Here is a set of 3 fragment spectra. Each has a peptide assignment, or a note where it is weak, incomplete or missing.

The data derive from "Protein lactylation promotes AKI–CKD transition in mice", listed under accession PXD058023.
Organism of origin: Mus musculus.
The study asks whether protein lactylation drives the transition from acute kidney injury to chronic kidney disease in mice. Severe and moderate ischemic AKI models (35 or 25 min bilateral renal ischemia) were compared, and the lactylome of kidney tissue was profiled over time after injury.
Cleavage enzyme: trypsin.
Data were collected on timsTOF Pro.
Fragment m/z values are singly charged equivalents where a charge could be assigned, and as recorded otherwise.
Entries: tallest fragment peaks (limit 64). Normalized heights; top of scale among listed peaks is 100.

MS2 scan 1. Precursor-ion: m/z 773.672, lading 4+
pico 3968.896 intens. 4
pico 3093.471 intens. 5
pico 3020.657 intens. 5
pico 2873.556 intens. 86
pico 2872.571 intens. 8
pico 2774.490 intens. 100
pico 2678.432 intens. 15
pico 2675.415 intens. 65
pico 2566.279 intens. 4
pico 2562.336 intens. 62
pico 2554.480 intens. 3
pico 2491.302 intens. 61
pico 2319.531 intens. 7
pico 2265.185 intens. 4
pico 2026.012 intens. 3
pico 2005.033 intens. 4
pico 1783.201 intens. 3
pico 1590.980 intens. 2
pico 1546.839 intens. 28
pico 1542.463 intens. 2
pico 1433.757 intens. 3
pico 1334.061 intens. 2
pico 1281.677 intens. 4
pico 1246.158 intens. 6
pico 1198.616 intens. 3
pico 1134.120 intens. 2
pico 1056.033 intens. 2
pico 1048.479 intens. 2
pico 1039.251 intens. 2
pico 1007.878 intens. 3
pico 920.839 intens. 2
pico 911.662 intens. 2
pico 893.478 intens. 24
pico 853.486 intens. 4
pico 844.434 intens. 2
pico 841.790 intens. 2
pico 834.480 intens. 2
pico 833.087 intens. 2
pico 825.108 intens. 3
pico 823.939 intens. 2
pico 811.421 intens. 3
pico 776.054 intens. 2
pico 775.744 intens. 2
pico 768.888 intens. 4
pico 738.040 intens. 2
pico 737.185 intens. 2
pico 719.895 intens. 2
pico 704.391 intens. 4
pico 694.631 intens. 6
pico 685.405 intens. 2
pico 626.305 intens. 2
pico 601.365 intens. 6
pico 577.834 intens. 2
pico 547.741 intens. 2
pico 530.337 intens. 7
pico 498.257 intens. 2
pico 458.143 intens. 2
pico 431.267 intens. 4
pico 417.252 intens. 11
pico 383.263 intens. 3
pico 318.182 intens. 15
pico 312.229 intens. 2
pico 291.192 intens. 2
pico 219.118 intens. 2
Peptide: AFVVLAPEFLSHDRDQLTK[+72.0211]VLQEHVK
Chance of being right: 0.20
Other contenders: AFVVLAPEFLSHDRDQLTKVLQEHVK[+72.0211], 0.10; anything else, 0.70
Marked peaks for the leading candidate:
| m/z | ion |
|---|---|
| 2005.033 | y16 |
| 2265.185 | y18 |
| 2491.302 | y20 |
| 1246.158 | y20++ |
| 2562.336 | y21 |
| 1281.677 | y21++ |
| 2675.415 | y22 |
| 2774.490 | y23 |
| 2873.556 | y24 |
| 3020.657 | y25 |
| 318.182 | b3 |
| 417.252 | b4 |
| 530.337 | b5 |
| 601.365 | b6 |
| 834.480 | y7-H2O |
| 312.229 | int. VVL |
| 383.263 | int. VVLA |

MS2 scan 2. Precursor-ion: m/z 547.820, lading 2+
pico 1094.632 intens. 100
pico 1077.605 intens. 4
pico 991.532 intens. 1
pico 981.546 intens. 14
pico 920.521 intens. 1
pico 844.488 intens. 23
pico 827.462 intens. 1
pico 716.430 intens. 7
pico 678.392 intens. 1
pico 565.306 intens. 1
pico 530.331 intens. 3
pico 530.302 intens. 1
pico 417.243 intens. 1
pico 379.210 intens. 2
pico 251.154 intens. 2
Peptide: LHQK[+58.0055]LLER
Chance of being right: 0.75
Other contenders: anything else, 0.25
Marked peaks:
| m/z | ion |
|---|---|
| 417.243 | y3 |
| 530.331 | y4 |
| 716.430 | y5 |
| 844.488 | y6 |
| 981.546 | y7 |
| 251.154 | b2 |
| 379.210 | b3 |
| 565.306 | b4 |
| 678.392 | b5 |
| 920.521 | b7 |
| 827.462 | y6-NH3 |
| 1094.632 | parent |

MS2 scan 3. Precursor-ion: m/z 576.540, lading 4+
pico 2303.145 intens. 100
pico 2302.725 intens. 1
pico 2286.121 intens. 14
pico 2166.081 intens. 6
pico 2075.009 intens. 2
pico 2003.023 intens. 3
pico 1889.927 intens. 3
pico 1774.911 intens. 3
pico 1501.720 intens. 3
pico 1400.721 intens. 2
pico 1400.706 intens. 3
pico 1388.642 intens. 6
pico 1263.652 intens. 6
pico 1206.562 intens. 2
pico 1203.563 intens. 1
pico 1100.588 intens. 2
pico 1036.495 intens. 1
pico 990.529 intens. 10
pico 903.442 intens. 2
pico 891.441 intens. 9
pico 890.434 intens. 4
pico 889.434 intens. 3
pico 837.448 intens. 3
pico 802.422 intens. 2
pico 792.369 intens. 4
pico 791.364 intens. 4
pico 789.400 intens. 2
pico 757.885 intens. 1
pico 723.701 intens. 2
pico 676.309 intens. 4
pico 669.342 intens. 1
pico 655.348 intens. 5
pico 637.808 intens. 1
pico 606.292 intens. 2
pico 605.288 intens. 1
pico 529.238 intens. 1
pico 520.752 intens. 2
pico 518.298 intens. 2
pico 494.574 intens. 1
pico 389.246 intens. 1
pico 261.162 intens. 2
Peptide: HYLDFINHYANLFHEK[+86.0368]R
Chance of being right: 0.85
Other contenders: anything else, 0.15
Marked peaks:
| m/z | ion |
|---|---|
| 389.246 | y2 |
| 518.298 | y3 |
| 655.348 | y4 |
| 802.422 | y5 |
| 1100.588 | y8 |
| 1263.652 | y9 |
| 1400.706 | y10 |
| 757.885 | y11++ |
| 1774.911 | y13 |
| 1889.927 | y14 |
| 2003.023 | y15 |
| 2166.081 | y16 |
| 529.238 | b4 |
| 676.309 | b5 |
| 789.400 | b6 |
| 903.442 | b7 |
| 520.752 | b8++ |
| 1203.563 | b9 |
| 637.808 | b10++ |
| 1388.642 | b11 |
| 1501.720 | b12 |
| 2303.145 | parent |